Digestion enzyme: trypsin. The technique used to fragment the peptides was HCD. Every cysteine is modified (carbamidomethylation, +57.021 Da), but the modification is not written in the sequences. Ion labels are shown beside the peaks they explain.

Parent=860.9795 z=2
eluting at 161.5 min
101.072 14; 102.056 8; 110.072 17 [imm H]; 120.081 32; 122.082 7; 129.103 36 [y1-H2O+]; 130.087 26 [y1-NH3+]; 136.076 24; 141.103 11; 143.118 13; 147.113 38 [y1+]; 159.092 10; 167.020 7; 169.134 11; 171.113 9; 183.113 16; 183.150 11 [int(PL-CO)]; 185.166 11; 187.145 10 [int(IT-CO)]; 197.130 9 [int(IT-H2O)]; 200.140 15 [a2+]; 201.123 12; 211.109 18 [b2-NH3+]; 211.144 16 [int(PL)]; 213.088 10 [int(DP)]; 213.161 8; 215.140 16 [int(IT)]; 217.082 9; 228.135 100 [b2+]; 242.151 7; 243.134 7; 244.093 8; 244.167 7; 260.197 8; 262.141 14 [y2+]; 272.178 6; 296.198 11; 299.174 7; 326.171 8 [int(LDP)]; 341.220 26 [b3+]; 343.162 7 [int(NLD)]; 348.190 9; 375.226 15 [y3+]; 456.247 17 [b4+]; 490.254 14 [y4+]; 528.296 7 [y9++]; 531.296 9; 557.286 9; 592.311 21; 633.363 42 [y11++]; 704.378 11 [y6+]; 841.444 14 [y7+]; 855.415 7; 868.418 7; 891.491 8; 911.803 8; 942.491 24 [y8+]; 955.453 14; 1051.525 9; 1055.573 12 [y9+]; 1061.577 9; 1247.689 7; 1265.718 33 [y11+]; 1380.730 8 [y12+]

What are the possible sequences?
LNLDPLITHTLN(deam)LDK
Match confidence: 99%